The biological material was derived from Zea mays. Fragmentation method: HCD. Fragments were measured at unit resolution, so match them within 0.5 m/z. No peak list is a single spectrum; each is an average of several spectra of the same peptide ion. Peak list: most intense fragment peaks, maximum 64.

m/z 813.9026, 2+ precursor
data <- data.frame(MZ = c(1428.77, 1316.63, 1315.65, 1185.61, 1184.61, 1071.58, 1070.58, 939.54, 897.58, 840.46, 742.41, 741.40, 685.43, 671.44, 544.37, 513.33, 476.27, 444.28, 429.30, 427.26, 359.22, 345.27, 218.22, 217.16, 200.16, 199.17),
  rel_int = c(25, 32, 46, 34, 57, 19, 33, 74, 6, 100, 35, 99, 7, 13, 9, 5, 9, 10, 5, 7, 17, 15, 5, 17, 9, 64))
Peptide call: VVIMNMVVGYGSSDR
Assignment confidence: secure, 99%
Next best: n/a
Modifications: none
Chemical formula: C69H115N19O22S2
Matched intensity: 86%
Order not shown by the fragments: G9-R15
Ion assignments:
ion	m/z
b2	199.17
y3-H2O	359.22
b6-NH3	671.44
y7	741.40
y7 iso1	742.41
y8	840.46
y9	939.54
y10	1070.58
y10 iso1	1071.58
y11	1184.61
y11 iso1	1185.61
y12	1315.65
y12 iso1	1316.63
y13	1428.77